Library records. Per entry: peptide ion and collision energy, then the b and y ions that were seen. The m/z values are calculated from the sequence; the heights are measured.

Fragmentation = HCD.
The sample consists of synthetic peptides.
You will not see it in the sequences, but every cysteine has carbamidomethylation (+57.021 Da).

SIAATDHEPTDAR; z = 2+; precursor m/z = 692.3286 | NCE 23
<peaks>
  175.119	3 (y1)
  201.123	6 (b2)
  246.156	100 (y2)
  272.160	12 (b3)
  343.198	3 (b4)
  413.190	3 (b8^2+)
  521.233	6 (y9^2+)
  556.752	15 (y10^2+)
  559.272	40 (b6)
  592.271	48 (y11^2+)
  648.813	3 (y12^2+)
  688.326	11 (y6)
  696.331	12 (b7)
  825.374	42 (b8)
  940.412	11 (y8)
  1041.460	15 (y9)
  1112.497	4 (y10)
  1138.501	86 (b11)
  1183.534	8 (y11)
</peaks>

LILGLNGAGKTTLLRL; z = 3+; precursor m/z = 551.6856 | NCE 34
<peaks>
  132.102	26 (y1)
  227.175	49 (b2)
  288.203	7 (y2)
  401.287	7 (y3)
  451.295	4 (y8^2+)
  515.324	13 (y10^2+)
  572.346	35 (y11^2+)
  615.419	7 (y5)
  628.888	16 (y12^2+)
  657.399	79 (y13^2+)
  713.941	100 (y14^2+)
  716.466	28 (y6)
  770.483	11 (y15^2+)
  844.561	4 (y7)
  901.583	30 (y8)
  972.620	9 (y9)
  1029.641	21 (y10)
  1143.684	10 (y11)
</peaks>

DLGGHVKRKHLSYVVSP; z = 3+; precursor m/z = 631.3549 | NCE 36
<peaks>
  116.071	100 (y1)
  203.103	62 (y2)
  229.118	4 (b2)
  480.220	11 (b5)
  564.823	1 (b10^2+)
  579.289	7 (b6)
  621.365	4 (b11^2+)
  664.881	6 (b12^2+)
  746.413	26 (b13^2+)
  775.452	5 (y13^2+)
  795.947	49 (b14^2+)
  832.473	3 (y15^2+)
  845.481	25 (b15^2+)
  863.485	1 (b8)
  888.997	9 (b16^2+)
</peaks>

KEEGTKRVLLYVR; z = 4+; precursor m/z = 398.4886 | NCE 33
<peaks>
  175.119	33 (y1)
  219.129	6 (y3^2+)
  274.187	54 (y2)
  275.671	1 (y4^2+)
  277.156	2 (b7^3+)
  383.249	1 (y9^3+)
  402.256	5 (y10^3+)
  415.230	3 (b7^2+)
  437.251	100 (y3)
  445.270	2 (y11^3+)
  459.798	8 (y7^2+)
  464.764	3 (b8^2+)
  488.284	5 (y12^3+)
  521.306	9 (b9^2+)
  523.845	12 (y8^2+)
  550.335	21 (y4)
  574.369	3 (y9^2+)
  577.848	4 (b10^2+)
  602.880	14 (y10^2+)
  663.419	3 (y5)
  667.401	3 (y11^2+)
  762.487	2 (y6)
</peaks>

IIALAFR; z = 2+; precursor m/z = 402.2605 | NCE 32
<peaks>
  175.119	15 (y1)
  227.175	14 (b2)
  298.213	4 (b3)
  322.187	3 (y2)
  393.224	10 (y3)
  506.309	14 (y4)
  577.346	100 (y5)
  690.430	11 (y6)
</peaks>

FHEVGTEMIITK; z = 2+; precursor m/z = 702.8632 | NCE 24
<peaks>
  147.113	5 (y1)
  248.160	19 (y2)
  285.135	100 (b2)
  361.245	10 (y3)
  414.177	52 (b3)
  466.203	1 (b8^2+)
  474.329	3 (y4)
  513.246	23 (b4)
  522.745	2 (b9^2+)
  570.267	4 (b5)
  579.287	2 (b10^2+)
  605.369	4 (y5)
  629.329	57 (y11^2+)
  671.315	2 (b6)
  734.412	3 (y6)
  800.357	4 (b7)
  835.459	5 (y7)
  892.481	41 (y8)
  931.398	6 (b8)
  991.549	44 (y9)
  1044.482	13 (b9)
  1120.592	86 (y10)
  1157.566	12 (b10)
  1258.614	3 (b11)
</peaks>